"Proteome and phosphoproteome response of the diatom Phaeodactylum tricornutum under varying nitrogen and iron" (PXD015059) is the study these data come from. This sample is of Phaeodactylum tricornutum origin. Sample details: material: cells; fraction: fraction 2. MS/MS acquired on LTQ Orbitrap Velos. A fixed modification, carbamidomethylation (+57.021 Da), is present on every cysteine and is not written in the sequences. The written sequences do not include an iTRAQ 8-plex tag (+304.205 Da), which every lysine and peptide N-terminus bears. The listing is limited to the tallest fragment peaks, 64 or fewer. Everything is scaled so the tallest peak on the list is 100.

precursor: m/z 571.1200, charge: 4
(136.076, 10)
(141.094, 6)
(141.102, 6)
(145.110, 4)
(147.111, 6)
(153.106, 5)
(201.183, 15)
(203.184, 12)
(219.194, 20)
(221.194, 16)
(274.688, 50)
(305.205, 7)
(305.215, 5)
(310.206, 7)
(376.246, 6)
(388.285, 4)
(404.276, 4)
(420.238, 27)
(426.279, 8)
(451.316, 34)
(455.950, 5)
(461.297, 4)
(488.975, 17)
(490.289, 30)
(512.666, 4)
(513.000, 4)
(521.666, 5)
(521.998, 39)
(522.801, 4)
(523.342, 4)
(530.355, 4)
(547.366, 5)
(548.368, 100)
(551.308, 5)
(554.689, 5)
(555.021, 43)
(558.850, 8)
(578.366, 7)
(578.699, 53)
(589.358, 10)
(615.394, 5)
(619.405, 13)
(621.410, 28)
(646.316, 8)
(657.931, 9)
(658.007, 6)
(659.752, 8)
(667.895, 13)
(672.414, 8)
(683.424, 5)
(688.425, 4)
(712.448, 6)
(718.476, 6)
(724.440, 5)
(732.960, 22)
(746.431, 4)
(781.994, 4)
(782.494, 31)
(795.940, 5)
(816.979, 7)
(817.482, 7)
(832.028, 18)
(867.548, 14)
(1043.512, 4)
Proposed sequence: DFRKPLVVVAPK
Confidence: almost certain, 99%
Modifications: only the fixed ones
Molecular formula: C86[13C]21H181N26[15N]3O24
Calculated monoisotopic mass: 2280.4450 Da
Error: +2.6 ppm
Share of listed intensity explained: 62%
Bond coverage: 7 of 11
Peak identities: y2^2 at 274.688 | cleaved tag at 305.215 | y3^2 at 310.206 | b1 at 420.238 | y1 at 451.316 | b6^3 at 455.950 | b7^3 at 488.975 | b8^3 at 521.998 | y2-18 at 530.355 | y2 at 548.368 | b9^3 at 555.021 | b10^3 at 578.699 | y3 at 619.405 | y11^3 at 621.410 | b6^2 at 683.424 | y4 at 718.476 | b7-17^2 at 724.440 | b7^2 at 732.960 | b8^2 at 782.494 | b9^2 at 832.028 | b10^2 at 867.548